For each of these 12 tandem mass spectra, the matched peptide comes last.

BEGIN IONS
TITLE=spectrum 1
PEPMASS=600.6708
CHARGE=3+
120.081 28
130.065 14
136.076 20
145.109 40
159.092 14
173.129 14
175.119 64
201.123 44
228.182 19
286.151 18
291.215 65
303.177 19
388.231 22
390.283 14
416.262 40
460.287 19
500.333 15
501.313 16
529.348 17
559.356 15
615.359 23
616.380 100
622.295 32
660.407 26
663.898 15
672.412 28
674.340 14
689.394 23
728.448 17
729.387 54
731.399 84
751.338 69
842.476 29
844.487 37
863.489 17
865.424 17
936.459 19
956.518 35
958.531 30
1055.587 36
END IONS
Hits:
1. (+42.01)-ADIDK(+144.10)LNIDSIIQR [99%]
Formula: C75[13C]3H134N21[15N]O26 | Precursor mass error: -0.3 ppm | Intensity explained: 61% | Taxon: Mus musculus | Order taken from the database: A1-D4
Fragment ions: y5 at 616.380 | y6 at 731.399 | y1 at 175.119 | b5 at 729.387 | SI internal at 201.123 | whole tag at 145.109 | y3 at 416.262 | y7 at 844.487 | b7 at 956.518 | y8 at 958.531 | b6 at 842.476 | y10++ at 672.412 | DK(+144.10)LN internal at 615.359 | DK(+144.10) internal at 388.231 | y2 at 303.177 | y2-NH3 at 286.151 | y4 at 529.348 | IDK(+144.10) internal at 501.313 | K(+144.10)LN internal at 500.333 | y10-NH3++ at 663.898 | SI-CO internal at 173.129

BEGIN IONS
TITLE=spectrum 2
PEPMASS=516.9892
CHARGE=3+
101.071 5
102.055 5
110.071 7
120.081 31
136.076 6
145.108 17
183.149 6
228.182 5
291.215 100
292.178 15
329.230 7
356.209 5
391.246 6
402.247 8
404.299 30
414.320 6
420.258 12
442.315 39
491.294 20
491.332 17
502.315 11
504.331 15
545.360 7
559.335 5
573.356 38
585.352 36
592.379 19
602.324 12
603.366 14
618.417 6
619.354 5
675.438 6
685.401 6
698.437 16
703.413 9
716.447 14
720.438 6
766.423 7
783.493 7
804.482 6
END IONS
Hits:
1. (+144.10)-FPITLLQTSIK(+144.10) [99%]
Formula: C68[13C]6H125N15[15N]2O18 | Precursor mass error: -4.7 ppm | Intensity explained: 57% | Taxon: Mus musculus | Order taken from the database: P2-I3
Fragment ions: y1 at 291.215 | b4-H2O at 585.352 | imm F at 120.081 | y2 at 404.299 | y4 at 592.379 | whole tag at 145.108 | y3 at 491.332 | b5-H2O at 698.437 | b1 at 292.178 | b4 at 603.366 | b5 at 716.447 | b3 at 502.315 | y5-NH3 at 703.413 | y5 at 720.438 | imm Q at 101.071

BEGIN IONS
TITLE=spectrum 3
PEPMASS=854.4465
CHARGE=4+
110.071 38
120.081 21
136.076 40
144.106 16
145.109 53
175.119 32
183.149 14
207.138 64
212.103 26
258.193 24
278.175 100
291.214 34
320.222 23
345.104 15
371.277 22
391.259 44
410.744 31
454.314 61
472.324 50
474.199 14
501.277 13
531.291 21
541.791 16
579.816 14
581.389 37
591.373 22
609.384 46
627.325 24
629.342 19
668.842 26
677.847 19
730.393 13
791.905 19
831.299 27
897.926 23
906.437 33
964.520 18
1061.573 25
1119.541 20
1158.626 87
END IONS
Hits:
1. (+144.10)-ELNQTSSSQLYLLSSYNALPPPHEALLER [90%]
Formula: C149[13C]3H240N39[15N]O49 | Precursor mass error: -0.6 ppm | Intensity explained: 30% | Taxon: Mus musculus | Order taken from the database: E1-N3, T5-Q9, L10-L19, P22-E28
Fragment ions: y10 at 1158.626 | whole tag at 145.109 | imm Y at 136.076 | imm H at 110.071 | y1 at 175.119 | y9 at 1061.573 | y9++ at 531.291 | b9 at 1119.541 | b4 at 629.342 | y8 at 964.520 | y10++ at 579.816 | b3 at 501.277

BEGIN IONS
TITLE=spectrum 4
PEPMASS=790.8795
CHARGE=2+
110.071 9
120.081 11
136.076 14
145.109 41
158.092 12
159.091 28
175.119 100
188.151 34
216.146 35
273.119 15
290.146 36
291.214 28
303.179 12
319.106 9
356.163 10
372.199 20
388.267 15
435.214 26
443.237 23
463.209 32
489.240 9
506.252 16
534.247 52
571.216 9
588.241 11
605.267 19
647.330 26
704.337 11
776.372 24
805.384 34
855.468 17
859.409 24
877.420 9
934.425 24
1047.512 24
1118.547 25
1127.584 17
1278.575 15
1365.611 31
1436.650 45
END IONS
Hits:
1. (+144.10)-ASC(+57.02)ALETVWEDR [99%]
Formula: C64[13C]3H105N18[15N]O23S | Precursor mass error: +1.4 ppm | Intensity explained: 76% | Order taken from the database: W9-E10
Fragment ions: y1 at 175.119 | b4 at 534.247 | whole tag at 145.109 | y2 at 290.146 | b1 at 216.146 | a1 at 188.151 | y6 at 805.384 | b3 at 463.209 | y11 at 1365.611 | imm W at 159.091 | a3 at 435.214 | b5 at 647.330 | y9 at 1118.547 | y7 at 934.425 | b6 at 776.372 | b7-H2O at 859.409 | y8 at 1047.512 | y4 at 605.267 | a4 at 506.252 | y10 at 1278.575 | y2-NH3 at 273.119 | y1-NH3 at 158.092 | b2 at 303.179 | y5 at 704.337 | y4-NH3 at 588.241 | SC(+57.02)A internal at 319.106 | b7 at 877.420

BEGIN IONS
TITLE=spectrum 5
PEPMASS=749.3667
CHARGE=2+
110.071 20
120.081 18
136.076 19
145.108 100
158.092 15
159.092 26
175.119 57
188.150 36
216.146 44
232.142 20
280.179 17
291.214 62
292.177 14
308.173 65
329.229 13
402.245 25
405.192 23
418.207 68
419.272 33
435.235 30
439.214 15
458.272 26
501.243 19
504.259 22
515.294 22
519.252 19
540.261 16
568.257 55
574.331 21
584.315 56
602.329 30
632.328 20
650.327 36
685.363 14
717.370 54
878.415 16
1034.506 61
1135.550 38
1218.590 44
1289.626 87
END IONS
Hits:
1. (+144.10)-AM(+15.99)TGVEQWPYR [99%]
Formula: C64[13C]3H100N17[15N]O19S | Precursor mass error: -1.0 ppm | Intensity explained: 45% | Taxon: Mus musculus | Order taken from the database: G4-V5, E6-W8, P9-Y10
Fragment ions: whole tag at 145.108 | y3-NH3 at 418.207 | y8 at 1034.506 | y1 at 175.119 | prec-CH4SO++ at 717.370 | y10-CH4SO at 1218.590 | b1 at 216.146 | y9 at 1135.550 | a1 at 188.150 | y3 at 435.235 | imm W at 159.092 | imm Y at 136.076 | y6 at 878.415 | y1-NH3 at 158.092 | b6-CH4SO at 685.363

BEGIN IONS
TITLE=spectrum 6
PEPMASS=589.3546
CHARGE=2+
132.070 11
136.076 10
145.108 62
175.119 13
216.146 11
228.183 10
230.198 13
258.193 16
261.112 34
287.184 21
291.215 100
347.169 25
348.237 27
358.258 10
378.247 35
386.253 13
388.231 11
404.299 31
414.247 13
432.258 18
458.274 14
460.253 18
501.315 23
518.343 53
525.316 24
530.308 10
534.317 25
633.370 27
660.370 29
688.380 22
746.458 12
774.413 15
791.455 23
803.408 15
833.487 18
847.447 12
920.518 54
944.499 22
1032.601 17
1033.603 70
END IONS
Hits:
1. (+144.10)-LSSLDNLK(+144.10) [99%]
Formula: C46[13C]6H92N12[15N]2O16 | Precursor mass error: -1.0 ppm | Intensity explained: 49% | Taxon: Mus musculus | Order taken from the database: none
Fragment ions: y1 at 291.215 | whole tag at 145.108 | y7 at 920.518 | y3 at 518.343 | y2 at 404.299 | b5 at 660.370 | y4 at 633.370 | y3-NH3 at 501.315 | y6 at 833.487 | b3 at 432.258 | b1 at 258.193 | b6 at 774.413 | b3-H2O at 414.247 | a1 at 230.198 | y5 at 746.458

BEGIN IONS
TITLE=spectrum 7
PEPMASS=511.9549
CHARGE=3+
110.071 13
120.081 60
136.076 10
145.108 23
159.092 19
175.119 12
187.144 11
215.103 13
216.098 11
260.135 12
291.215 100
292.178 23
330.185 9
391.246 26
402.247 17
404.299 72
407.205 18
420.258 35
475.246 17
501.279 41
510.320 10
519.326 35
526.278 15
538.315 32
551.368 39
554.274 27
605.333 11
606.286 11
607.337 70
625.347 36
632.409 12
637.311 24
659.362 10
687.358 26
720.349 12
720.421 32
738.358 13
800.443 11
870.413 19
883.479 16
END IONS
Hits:
1. (+144.10)-DFFTTNLFLK(+144.10) [99%]
Formula: C69[13C]6H112N14[15N]2O18 | Precursor mass error: -3.5 ppm | Intensity explained: 42% | Taxon: Mus musculus | Order taken from the database: T4-N6
Fragment ions: y1 at 291.215 | y2 at 404.299 | imm F at 120.081 | y3 at 551.368 | b3 at 554.274 | b4-H2O at 637.311 | whole tag at 145.108 | b6 at 870.413 | b2 at 407.205 | a3 at 526.278 | b5-H2O at 738.358 | b1 at 260.135

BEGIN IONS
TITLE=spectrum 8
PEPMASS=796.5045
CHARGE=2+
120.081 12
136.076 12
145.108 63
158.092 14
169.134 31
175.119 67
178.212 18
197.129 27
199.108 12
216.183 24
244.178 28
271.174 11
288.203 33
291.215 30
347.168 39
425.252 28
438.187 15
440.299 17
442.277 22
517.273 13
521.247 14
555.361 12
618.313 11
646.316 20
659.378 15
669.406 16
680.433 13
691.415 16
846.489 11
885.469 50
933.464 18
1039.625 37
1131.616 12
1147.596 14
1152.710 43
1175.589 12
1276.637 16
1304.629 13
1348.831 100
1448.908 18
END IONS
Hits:
1. (+144.10)-VPVLGSLLNLPGIR [99%]
Formula: C71[13C]3H130N19[15N]O18 | Precursor mass error: +0.1 ppm | Intensity explained: 59% | Taxon: Mus musculus | Order taken from the database: P2-V3, G5-L8, P11-G12
Fragment ions: y13 at 1348.831 | y1 at 175.119 | whole tag at 145.108 | y11 at 1152.710 | y10 at 1039.625 | y2 at 288.203 | PV-CO internal at 169.134 | b1 at 244.178 | y4-NH3 at 425.252 | PV internal at 197.129 | a1 at 216.183 | y4 at 442.277 | b3 at 440.299 | y6 at 669.406 | y1-NH3 at 158.092 | y5 at 555.361 | y2-NH3 at 271.174

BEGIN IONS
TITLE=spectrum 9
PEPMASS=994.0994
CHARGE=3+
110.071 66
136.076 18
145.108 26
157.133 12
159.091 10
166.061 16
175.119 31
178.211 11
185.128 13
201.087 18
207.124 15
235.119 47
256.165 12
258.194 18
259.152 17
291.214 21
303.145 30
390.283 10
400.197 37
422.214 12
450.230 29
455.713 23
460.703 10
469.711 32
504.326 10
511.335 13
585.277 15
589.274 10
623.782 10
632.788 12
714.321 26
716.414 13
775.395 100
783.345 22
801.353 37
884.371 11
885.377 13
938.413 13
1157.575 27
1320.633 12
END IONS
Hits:
1. (+144.10)-NYYESHLGSSYITDSMLEDC(+57.02)APHF [90%]
Formula: C128[13C]3H186N31[15N]O44S2 | Precursor mass error: -1.7 ppm | Intensity explained: 52% | Taxon: Mus musculus | Order taken from the database: L7-A21, H23-F24
Fragment ions: imm H at 110.071 | PH internal at 235.119 | b5 at 801.353 | y3 at 400.197 | b6++ at 469.711 | y2 at 303.145 | whole tag at 145.108 | b4 at 714.321 | b5-H2O at 783.345 | imm Y at 136.076 | b1 at 259.152 | PH-CO internal at 207.124 | b3 at 585.277 | b6 at 938.413 | b10-H2O++ at 632.788 | b2 at 422.214 | y15-H2O++ at 884.371 | b9-H2O++ at 589.274 | b6-H2O++ at 460.703

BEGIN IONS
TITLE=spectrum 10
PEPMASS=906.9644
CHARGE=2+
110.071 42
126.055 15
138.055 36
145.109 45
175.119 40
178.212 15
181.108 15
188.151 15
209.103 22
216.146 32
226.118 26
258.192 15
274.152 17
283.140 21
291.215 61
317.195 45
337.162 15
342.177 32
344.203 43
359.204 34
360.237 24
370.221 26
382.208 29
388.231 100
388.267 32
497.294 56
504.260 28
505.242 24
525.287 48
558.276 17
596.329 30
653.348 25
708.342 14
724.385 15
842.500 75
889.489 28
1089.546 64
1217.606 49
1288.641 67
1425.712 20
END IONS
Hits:
1. (+144.10)-ATAHAGAPQGVWYPSR [99%]
Formula: C79[13C]3H121N24[15N]O22 | Precursor mass error: -2.6 ppm | Intensity explained: 74% | Taxon: Mus musculus | Order taken from the database: P8-V11, W12-Y13, P14-S15
Fragment ions: b3 at 388.231 | y12 at 1288.641 | y9 at 1089.546 | a4 at 497.294 | y11 at 1217.606 | b4 at 525.287 | b2 at 317.195 | whole tag at 145.109 | imm H at 110.071 | y1 at 175.119 | y3 at 359.204 | y3-NH3 at 342.177 | b1 at 216.146 | b5 at 596.329 | PQGV internal at 382.208 | y4-H2O at 504.260 | b3-H2O at 370.221 | PQ internal at 226.118 | b6 at 653.348 | y4-NH3 at 505.242 | a3 at 360.237 | AH internal at 209.103 | PQG internal at 283.140 | y13 at 1425.712 | AH-CO internal at 181.108 | AHAG internal at 337.162 | a1 at 188.151 | b7 at 724.385 | y5 at 708.342

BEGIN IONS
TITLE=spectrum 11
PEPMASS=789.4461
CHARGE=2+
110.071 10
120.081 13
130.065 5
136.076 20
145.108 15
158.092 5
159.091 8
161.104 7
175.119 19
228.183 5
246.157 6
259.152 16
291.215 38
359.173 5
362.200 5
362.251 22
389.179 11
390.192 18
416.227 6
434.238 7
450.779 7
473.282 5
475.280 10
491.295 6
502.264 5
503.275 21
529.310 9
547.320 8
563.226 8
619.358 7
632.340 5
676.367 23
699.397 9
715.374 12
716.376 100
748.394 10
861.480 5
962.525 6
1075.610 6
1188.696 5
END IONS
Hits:
1. (+144.10)-NMLLTLEQEAK(+144.10) [99%]
Formula: C63[13C]6H120N16[15N]2O21S | Precursor mass error: +2.4 ppm | Intensity explained: 40% | Taxon: Mus musculus | Order taken from the database: none
Fragment ions: y1 at 291.215 | y2 at 362.251 | b3 at 503.275 | b2 at 390.192 | b1 at 259.152 | whole tag at 145.108 | y5 at 748.394 | a3 at 475.280 | b5-H2O at 699.397 | y4 at 619.358 | y3 at 491.295 | y7 at 962.525 | y8 at 1075.610 | y6 at 861.480 | y9 at 1188.696 | y3-H2O at 473.282 | a2 at 362.200

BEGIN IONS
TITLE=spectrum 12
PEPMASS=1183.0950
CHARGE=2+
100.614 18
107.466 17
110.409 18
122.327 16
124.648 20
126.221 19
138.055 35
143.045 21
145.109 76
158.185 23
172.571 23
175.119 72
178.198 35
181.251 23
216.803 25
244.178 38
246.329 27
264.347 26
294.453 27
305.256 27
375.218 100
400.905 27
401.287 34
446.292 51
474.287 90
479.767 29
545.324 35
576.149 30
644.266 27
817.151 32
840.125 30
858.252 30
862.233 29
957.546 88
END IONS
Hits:
1. (+144.10)-VMVATQQEMMDAQLTLQQR [90%]
Formula: C95[13C]3H169N28[15N]O32S3 | Precursor mass error: +1.4 ppm | Intensity explained: 45% | Taxon: Mus musculus | Order taken from the database: T5-D11, A12-Q18
Fragment ions: b2 at 375.218 | b3 at 474.287 | y8 at 957.546 | whole tag at 145.109 | y1 at 175.119 | a3 at 446.292 | b1 at 244.178 | b4 at 545.324

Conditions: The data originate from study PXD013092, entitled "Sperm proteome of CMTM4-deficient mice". Sampled organism(s): Mus musculus. Recorded for this sample: material: sperm; itraq mix: Cmtm4 knockout and wild type. Enzyme: trypsin. Instrument of acquisition: Q Exactive.